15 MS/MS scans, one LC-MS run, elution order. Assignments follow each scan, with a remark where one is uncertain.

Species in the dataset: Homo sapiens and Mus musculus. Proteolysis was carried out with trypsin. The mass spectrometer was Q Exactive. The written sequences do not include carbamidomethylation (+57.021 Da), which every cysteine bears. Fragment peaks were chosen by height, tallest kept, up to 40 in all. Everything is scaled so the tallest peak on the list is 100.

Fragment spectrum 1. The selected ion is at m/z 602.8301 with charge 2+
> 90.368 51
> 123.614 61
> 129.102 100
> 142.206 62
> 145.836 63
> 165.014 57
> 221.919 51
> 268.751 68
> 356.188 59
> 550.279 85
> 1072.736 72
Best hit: QVQSVLTQSSK
Match confidence: 0.60
Fragment matches:
  550.279 y5
  356.188 b3
  129.102 y1-H2O

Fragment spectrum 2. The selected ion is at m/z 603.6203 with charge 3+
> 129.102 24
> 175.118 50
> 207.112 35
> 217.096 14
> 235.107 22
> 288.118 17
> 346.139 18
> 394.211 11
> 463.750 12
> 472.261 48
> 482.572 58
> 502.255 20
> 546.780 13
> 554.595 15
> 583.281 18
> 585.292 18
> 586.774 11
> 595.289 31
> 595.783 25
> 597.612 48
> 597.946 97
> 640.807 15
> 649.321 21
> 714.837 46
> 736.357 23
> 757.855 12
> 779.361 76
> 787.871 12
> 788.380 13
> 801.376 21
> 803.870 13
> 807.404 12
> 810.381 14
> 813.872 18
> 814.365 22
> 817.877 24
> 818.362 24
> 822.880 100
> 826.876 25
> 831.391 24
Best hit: FSEMQNERREQAQR
Match confidence: 0.90
Fragment matches:
  175.118 y1
  394.211 y6++
  472.261 y7++
  482.572 y11+++
  787.871 y12++
  831.391 y13++
  554.595 y13+++
  235.107 b2
  463.750 y7-NH3++
  585.292 y9-NH3++
  649.321 y10-NH3++
  714.837 y11-NH3++
  779.361 y12-NH3++
  822.880 y13-NH3++
  217.096 b2-H2O
  346.139 b3-H2O
  207.112 a2
  597.612 p-H2O+++
  597.946 p-NH3+++
  788.380 y12++ iso1

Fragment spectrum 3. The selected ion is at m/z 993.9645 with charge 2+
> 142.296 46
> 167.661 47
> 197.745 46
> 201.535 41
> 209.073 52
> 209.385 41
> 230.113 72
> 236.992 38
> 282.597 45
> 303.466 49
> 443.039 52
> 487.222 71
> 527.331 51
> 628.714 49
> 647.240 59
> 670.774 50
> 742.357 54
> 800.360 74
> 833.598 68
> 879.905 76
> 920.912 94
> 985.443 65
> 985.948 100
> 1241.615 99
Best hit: TQEQCVHNETKNELEK
Match confidence: 0.90
Fragment matches:
  1241.615 y10
  230.113 b2
  487.222 b4
  647.240 b5
  920.912 b15++
  742.357 y12-NH3++
  985.443 p-NH3++
  985.948 p-NH3++ iso1

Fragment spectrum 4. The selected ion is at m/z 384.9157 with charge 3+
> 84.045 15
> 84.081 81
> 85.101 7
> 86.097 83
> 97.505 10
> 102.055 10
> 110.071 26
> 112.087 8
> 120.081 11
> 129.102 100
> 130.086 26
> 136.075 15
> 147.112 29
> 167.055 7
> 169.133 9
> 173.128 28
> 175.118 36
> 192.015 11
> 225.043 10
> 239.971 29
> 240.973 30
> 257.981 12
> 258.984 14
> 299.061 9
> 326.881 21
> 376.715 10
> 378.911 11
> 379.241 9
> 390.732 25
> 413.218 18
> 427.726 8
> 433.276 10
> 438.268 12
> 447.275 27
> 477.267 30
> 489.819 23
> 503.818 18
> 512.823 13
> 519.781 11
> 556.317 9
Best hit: RRNPQKLIK
Match confidence: 0.90
Fragment matches:
  147.112 y1
  390.732 b6++
  447.275 b7++
  503.818 b8++
  129.102 y1-H2O
  130.086 y1-NH3
  438.268 b7-H2O++
  378.911 p-H2O+++
  379.241 p-NH3+++
  84.045 immonium Q-NH3
  84.081 immonium K-NH3
  86.097 immonium L/I
  112.087 immonium R-NH3

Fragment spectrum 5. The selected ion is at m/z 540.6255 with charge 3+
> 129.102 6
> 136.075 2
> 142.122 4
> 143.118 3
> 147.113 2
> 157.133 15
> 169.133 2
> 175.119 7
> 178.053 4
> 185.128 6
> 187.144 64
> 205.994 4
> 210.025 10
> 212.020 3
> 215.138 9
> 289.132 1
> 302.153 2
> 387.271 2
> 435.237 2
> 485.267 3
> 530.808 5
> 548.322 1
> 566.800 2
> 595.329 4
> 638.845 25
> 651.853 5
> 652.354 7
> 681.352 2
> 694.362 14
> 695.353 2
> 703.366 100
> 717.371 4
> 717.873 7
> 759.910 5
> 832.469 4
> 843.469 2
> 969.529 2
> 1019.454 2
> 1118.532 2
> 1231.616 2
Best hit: TIESETVRTSEVLR
Match confidence: 0.99
Fragment matches:
  175.119 y1
  387.271 y3
  530.808 y9++
  595.329 y10++
  638.845 y11++
  703.366 y12++
  759.910 y13++
  215.138 b2
  843.469 y7-NH3
  694.362 y12-H2O++
  187.144 a2

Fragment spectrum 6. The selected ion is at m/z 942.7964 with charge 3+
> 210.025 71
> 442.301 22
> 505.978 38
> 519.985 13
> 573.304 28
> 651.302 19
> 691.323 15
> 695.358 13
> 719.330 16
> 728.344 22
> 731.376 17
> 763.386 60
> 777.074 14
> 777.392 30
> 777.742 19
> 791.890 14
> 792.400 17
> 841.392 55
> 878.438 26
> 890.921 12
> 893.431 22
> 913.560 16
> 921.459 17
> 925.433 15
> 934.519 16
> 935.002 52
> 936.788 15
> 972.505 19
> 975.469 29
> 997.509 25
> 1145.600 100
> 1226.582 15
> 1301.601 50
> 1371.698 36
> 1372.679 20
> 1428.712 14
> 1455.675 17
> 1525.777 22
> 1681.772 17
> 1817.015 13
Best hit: KSRPNASGGAACSGPGPEPAVFCEPVVK
Match confidence: 0.90
Fragment matches:
  442.301 y4
  731.376 y6
  878.438 y7
  1145.600 y10
  573.304 y10++
  1371.698 y12
  1428.712 y13
  1525.777 y14
  763.386 y14++
  791.890 y15++
  997.509 b11
  1301.601 b14
  651.302 b14++
  1455.675 b16
  728.344 b16++
  1681.772 b18
  841.392 b18++
  925.433 b20++
  1226.582 b13-H2O
  691.323 b15-NH3++
  719.330 b16-H2O++
  936.788 p-H2O+++

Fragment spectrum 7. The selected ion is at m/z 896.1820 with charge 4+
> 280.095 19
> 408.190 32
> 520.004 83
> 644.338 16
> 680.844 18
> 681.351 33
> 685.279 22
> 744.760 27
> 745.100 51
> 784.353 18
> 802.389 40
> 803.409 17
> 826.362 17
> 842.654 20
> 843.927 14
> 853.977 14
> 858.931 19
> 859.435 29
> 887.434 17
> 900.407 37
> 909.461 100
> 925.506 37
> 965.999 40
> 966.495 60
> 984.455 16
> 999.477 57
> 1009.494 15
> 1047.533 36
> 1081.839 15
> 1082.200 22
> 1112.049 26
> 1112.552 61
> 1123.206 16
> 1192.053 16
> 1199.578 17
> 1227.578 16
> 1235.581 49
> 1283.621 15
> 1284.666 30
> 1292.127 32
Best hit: SKPESNEQVLSCEYITLNEPKREDDVIKTC
Match confidence: 0.90
Fragment matches:
  280.095 y2
  408.190 y3
  680.844 y11++
  802.389 y13++
  858.931 y14++
  909.461 y15++
  965.999 y16++
  644.338 y16+++
  1047.533 y17++
  1112.049 y18++
  1192.053 y19++
  1235.581 y20++
  1292.127 y21++
  900.407 b8
  999.477 b9
  1112.552 b10
  1199.578 b11
  826.362 b14++
  1283.621 y21-NH3++
  685.279 PESNEQ internal
  859.435 y14++ iso1
  966.495 y16++ iso1

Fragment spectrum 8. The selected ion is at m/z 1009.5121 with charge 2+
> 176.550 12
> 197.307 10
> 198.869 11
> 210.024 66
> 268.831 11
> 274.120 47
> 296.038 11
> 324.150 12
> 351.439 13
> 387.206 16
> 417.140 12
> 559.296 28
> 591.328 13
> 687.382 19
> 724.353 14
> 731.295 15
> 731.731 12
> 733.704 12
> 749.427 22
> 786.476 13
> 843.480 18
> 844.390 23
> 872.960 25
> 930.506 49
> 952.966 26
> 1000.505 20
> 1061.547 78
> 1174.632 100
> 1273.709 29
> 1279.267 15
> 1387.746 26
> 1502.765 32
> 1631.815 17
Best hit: ICLEDNVLMSGVKNNVGR
Match confidence: 0.99
Fragment matches:
  559.296 y5
  687.382 y6
  843.480 y8
  930.506 y9
  1061.547 y10
  1174.632 y11
  1273.709 y12
  1387.746 y13
  1502.765 y14
  1631.815 y15
  872.960 y16++
  952.966 y17++
  274.120 b2
  387.206 b3
  844.390 b7
  1000.505 p-H2O++

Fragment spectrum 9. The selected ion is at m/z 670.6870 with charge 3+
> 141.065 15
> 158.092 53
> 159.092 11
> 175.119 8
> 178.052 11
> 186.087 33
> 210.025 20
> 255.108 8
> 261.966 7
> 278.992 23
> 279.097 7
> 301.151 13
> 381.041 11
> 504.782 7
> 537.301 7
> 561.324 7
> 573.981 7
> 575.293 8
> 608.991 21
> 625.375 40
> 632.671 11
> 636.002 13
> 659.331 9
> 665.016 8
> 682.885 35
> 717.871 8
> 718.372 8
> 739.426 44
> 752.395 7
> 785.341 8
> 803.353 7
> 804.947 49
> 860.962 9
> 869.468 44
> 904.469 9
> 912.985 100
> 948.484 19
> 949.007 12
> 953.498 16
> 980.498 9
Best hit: NASEMIDKLTLTFNRTR
Match confidence: 0.99
Fragment matches:
  175.119 y1
  504.782 y8++
  561.324 y9++
  625.375 y10++
  682.885 y11++
  739.426 y12++
  804.947 y13++
  869.468 y14++
  912.985 y15++
  608.991 y15+++
  632.671 y16+++
  186.087 b2
  860.962 y14-NH3++
  904.469 y15-NH3++
  255.108 b3-H2O
  158.092 a2
  665.016 p-NH3+++

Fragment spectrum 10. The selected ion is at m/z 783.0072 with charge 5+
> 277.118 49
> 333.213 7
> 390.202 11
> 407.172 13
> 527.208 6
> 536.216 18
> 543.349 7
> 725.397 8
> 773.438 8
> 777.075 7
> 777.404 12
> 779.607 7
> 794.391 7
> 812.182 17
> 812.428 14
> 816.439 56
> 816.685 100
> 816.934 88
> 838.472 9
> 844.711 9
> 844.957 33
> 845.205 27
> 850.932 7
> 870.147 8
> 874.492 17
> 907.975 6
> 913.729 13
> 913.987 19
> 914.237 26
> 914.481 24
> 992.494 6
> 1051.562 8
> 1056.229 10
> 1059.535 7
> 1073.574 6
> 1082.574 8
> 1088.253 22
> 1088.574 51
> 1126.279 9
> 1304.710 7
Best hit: CVFELPAENDKPHDVEINKIISTTASKTETPIVSK
Match confidence: 0.90
Fragment matches:
  333.213 y3
  543.349 y5
  773.438 y7
  874.492 y8
  725.397 y14++
  838.472 y16++
  1304.710 y24++
  870.147 y24+++
  1088.253 y30+++
  407.172 b3
  536.216 b4
  779.607 p-NH3^5

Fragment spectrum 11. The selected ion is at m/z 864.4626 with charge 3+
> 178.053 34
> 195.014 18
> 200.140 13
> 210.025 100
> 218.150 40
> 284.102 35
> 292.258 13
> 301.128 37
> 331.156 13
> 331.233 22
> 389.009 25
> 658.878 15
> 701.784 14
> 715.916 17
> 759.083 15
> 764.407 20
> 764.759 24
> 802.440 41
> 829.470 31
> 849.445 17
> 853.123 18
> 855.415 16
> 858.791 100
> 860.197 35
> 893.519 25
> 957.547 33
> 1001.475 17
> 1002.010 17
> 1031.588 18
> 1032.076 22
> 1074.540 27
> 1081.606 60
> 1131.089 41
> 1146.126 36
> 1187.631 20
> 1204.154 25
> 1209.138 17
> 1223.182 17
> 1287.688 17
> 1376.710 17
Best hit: WNETFQKEVIGSRLETTQLLAK
Match confidence: 0.90
Fragment matches:
  218.150 y2
  331.233 y3
  658.878 y12++
  829.470 y15++
  893.519 y16++
  957.547 y17++
  1081.606 y19++
  1146.126 y20++
  802.440 y21+++
  301.128 b2
  1074.540 b18++
  1131.089 b19++
  1187.631 b20++
  200.140 y2-H2O
  284.102 b2-NH3
  1002.010 b17-NH3++
  858.791 p-NH3+++

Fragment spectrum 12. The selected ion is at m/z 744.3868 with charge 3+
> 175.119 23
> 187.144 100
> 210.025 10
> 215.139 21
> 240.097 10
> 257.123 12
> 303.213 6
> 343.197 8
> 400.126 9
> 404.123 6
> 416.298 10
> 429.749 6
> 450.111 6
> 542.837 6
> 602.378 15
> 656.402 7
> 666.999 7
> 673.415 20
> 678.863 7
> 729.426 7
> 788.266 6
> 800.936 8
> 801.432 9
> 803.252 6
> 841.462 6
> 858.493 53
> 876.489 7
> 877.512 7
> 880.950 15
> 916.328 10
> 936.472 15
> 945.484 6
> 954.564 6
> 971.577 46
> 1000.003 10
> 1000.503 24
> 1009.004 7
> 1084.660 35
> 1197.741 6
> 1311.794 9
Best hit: TIQQCCENILLNAAWLKR
Match confidence: 0.99
Fragment matches:
  175.119 y1
  303.213 y2
  416.298 y3
  602.378 y4
  673.415 y5
  858.493 y7
  429.749 y7++
  971.577 y8
  1084.660 y9
  542.837 y9++
  1197.741 y10
  1311.794 y11
  656.402 y11++
  800.936 y13++
  880.950 y14++
  1009.004 y16++
  215.139 b2
  343.197 b3
  841.462 y7-NH3
  936.472 y15-NH3++
  1000.003 y16-H2O++
  1000.503 y16-NH3++
  187.144 a2
  257.123 QQ internal
  404.123 CEN internal
  450.111 CCE internal
  801.432 y13++ iso1

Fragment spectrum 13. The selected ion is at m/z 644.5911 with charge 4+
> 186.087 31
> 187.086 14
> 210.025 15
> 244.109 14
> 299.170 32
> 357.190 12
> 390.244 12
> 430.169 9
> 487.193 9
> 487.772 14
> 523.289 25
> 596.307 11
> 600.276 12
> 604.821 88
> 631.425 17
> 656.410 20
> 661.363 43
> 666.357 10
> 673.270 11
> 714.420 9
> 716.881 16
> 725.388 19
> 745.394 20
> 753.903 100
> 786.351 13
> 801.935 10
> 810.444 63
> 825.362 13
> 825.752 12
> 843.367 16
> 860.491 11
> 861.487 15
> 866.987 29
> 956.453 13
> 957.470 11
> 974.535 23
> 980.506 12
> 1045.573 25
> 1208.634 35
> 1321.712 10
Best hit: GLWGGEGWILGQIYANNDKLSKR
Match confidence: 0.99
Fragment matches:
  390.244 y3
  631.425 y5
  860.491 y7
  974.535 y8
  487.772 y8++
  1045.573 y9
  523.289 y9++
  1208.634 y10
  604.821 y10++
  1321.712 y11
  661.363 y11++
  725.388 y12++
  753.903 y13++
  810.444 y14++
  866.987 y15++
  357.190 b3
  600.276 b6
  843.367 b8
  956.453 b9
  596.307 y10-NH3++
  716.881 y12-NH3++
  745.394 y13-NH3++
  801.935 y14-NH3++
  825.362 b8-H2O
  186.087 GQ internal
  244.109 WG internal
  299.170 LGQ internal
  430.169 WGGE internal

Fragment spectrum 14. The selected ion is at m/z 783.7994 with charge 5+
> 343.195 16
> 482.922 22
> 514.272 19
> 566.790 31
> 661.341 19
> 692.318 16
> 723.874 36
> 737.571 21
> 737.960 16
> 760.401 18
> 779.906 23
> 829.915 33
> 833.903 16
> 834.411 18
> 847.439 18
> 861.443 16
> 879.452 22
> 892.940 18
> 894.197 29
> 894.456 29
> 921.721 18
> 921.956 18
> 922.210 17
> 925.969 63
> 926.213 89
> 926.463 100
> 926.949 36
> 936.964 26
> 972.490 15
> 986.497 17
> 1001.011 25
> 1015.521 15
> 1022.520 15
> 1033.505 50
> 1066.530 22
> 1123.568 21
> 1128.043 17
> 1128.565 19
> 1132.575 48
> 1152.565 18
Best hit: TLQMLRENLEEEAIIMKDVPDWKVGESVFHTTR
Match confidence: 0.90
Fragment matches:
  514.272 y4
  661.341 y5
  760.401 y6
  847.439 y7
  1033.505 y9
  1132.575 y10
  566.790 y10++
  723.874 y12++
  482.922 y12+++
  829.915 y14++
  879.452 y15++
  936.964 y16++
  1001.011 y17++
  1066.530 y18++
  343.195 b3
  986.497 b8

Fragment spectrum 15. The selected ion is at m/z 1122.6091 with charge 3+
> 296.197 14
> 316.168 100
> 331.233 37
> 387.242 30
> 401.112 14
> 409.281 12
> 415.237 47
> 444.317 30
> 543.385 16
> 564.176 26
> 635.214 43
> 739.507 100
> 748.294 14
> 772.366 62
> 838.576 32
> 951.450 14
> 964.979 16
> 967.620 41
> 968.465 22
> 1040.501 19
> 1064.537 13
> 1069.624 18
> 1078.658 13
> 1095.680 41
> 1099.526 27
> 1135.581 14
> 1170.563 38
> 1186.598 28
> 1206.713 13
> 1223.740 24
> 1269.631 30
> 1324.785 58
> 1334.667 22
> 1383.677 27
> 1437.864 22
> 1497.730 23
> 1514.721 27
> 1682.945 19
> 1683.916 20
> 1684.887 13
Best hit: MALVPGKDCLTPVMAVNMLTQQEVPVVILAK
Match confidence: 0.90
Fragment matches:
  331.233 y3
  444.317 y4
  543.385 y5
  739.507 y7
  838.576 y8
  967.620 y9
  1095.680 y10
  1223.740 y11
  1324.785 y12
  1437.864 y13
  1682.945 y15
  316.168 b3
  415.237 b4
  1186.598 b11
  964.979 b18++
  1078.658 y10-NH3
  1206.713 y11-NH3
  387.242 a4
  296.197 VPV internal
  409.281 PVVI internal